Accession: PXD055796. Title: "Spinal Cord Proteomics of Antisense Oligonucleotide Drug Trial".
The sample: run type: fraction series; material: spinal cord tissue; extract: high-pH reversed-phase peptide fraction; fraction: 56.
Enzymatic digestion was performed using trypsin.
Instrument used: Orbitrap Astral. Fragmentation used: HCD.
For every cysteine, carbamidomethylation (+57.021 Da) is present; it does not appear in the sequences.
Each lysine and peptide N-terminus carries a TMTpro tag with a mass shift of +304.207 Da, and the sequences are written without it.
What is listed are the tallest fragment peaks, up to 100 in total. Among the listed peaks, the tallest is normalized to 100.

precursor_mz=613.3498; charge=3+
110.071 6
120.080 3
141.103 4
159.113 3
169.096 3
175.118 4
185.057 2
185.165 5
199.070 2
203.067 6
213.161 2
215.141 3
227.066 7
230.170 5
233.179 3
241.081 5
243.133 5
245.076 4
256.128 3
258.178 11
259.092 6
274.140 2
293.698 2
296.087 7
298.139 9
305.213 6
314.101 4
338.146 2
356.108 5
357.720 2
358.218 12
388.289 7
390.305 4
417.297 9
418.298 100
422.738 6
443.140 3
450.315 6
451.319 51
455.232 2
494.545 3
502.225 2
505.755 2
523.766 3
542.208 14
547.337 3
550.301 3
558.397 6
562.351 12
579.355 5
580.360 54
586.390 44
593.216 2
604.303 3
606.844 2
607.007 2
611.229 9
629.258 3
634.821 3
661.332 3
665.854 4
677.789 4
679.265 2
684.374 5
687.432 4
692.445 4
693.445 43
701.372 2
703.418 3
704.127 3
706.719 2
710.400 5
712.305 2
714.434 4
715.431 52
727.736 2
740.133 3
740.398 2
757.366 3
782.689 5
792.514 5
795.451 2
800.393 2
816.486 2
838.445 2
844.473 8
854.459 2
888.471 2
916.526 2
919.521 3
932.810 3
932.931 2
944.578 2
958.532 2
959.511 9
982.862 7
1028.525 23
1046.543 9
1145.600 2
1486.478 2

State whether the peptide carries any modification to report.
No.

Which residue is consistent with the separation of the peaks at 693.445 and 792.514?
Spacing 99.069 -> valine (V), residue mass 99.068.

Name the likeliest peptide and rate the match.
LPAEEDSVLEK
ID confidence: 99%

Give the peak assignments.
[(451.319, "y1"), (580.360, "y2"), (693.445, "y3"), (792.514, "y4"), (418.298, "b1"), (586.390, "b3"), (715.431, "b4"), (844.473, "b5"), (1145.600, "b8"), (562.351, "y2-H2O"), (1028.525, "b7-H2O"), (390.305, "a1"), (558.397, "a3"), (687.432, "a4"), (919.521, "precursor²⁺"), (141.103, "int PA-CO"), (169.096, "int PA"), (185.057, "int DS-H2O"), (185.165, "int VL-CO"), (203.067, "int DS"), (213.161, "int VL"), (215.141, "int LE-CO"), (227.066, "int ED-H2O"), (241.081, "int EE-H2O"), (243.133, "int LE"), (245.076, "int ED"), (259.092, "int EE"), (298.139, "int PAE"), (542.208, "int PAEED"), (305.213, "tag ion")]

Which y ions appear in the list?
y1, y2, y3 and y4.

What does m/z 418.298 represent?
That peak, m/z 418.298, is b1: the first residue (L), charge 1+.

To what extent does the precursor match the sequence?
Calculated m/z 613.3516 implies an error of -2.9 ppm.

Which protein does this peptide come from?
Microtubule-associated protein 4 (MAP4, P27816), residues 637 to 647.